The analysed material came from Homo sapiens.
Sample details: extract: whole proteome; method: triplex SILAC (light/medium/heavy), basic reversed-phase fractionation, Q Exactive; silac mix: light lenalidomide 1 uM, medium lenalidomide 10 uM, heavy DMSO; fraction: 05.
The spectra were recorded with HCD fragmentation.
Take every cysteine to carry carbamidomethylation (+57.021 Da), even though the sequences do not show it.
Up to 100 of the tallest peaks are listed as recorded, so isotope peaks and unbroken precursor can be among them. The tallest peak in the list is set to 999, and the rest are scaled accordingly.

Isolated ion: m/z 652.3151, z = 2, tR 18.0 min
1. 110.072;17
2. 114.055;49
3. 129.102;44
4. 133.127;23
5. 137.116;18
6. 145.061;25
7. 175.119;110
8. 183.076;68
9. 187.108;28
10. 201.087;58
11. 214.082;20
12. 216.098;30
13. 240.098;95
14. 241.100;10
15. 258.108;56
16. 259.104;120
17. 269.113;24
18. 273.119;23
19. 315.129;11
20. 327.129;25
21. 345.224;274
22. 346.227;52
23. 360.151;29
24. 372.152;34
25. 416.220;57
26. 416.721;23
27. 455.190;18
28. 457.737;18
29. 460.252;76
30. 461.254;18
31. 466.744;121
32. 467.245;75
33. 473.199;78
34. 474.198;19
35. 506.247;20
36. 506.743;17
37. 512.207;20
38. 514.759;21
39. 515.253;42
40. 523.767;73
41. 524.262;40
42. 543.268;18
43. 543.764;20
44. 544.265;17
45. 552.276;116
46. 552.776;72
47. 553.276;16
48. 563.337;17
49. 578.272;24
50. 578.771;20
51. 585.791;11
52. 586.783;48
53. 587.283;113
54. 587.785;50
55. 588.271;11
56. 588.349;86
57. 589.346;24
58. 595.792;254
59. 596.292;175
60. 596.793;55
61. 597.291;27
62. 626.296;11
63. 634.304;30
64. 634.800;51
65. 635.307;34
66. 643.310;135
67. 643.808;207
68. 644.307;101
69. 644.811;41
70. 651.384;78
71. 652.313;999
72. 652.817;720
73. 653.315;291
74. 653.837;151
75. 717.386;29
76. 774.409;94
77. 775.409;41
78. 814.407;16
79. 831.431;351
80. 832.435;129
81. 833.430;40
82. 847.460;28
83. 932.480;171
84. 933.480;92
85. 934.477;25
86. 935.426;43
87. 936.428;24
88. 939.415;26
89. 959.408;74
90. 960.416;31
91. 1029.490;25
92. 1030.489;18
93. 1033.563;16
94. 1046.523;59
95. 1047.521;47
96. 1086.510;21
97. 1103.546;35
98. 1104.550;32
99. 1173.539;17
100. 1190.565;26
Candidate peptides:
  [Acetyl]-ASGNTGGEKDGLR	99%
Modified residues: acetylation on the N-terminus
Calculated mass: 1302.6164 Da
Mass error: -0.6 ppm
Bonds covered: 11 of 12
From protein: Trinucleotide repeat-containing gene 6A protein (TNRC6A, Q8NDV7)
Location: 272-284
Organism: Homo sapiens
Neutral mass: 1302.616 Da
Fragment matches: 175.12 y1, 345.22 y3, 460.25 y4, 588.35 y5, 717.39 y6, 774.41 y7, 831.43 y8, 416.22 y8 2+, 932.48 y9, 466.74 y9 2+, 1046.52 y10, 523.77 y10 2+, 1103.55 y11, 552.28 y11 2+, 595.79 y12 2+, 114.06 b1, 201.09 b2, 258.11 b3, 372.15 b4, 473.20 b5, 959.41 b10, 814.41 y8-NH3, 457.74 y9-H2O 2+, 1029.49 y10-NH3, 514.76 y10-H2O 2+, 515.25 y10-NH3 2+, 1086.51 y11-NH3, 543.27 y11-H2O 2+, 543.76 y11-NH3 2+, 586.78 y12-H2O 2+, 587.28 y12-NH3 2+, 183.08 b2-H2O, 240.10 b3-H2O, 455.19 b5-H2O, 512.21 b6-H2O, 643.31 precursor-H2O 2+, 643.81 precursor-NH3 2+, 652.31 precursor 2+, 145.06 int SG, 216.10 int NT, 259.10 int SGN, 273.12 int GNT, 360.15 int SGNT, 241.10 b3-H2O 13C, 346.23 y3 13C, 416.72 y8 2+ 13C, 461.25 y4 13C, 467.25 y9 2+ 13C, 544.27 y11-NH3 2+ 13C, 552.78 y11 2+ 13C, 553.28 y11 2+ 13C2, 587.79 y12-NH3 2+ 13C, 596.29 y12 2+ 13C, 596.79 y12 2+ 13C2, 597.29 y12 2+ 13C3, 644.31 precursor-NH3 2+ 13C, 644.81 precursor-NH3 2+ 13C2, 652.82 precursor 2+ 13C, 653.32 precursor 2+ 13C2, 775.41 y7 13C, 832.44 y8 13C, 933.48 y9 13C, 934.48 y9 13C2, 960.42 b10 13C, 1030.49 y10-NH3 13C, 1047.52 y10 13C, 1104.55 y11 13C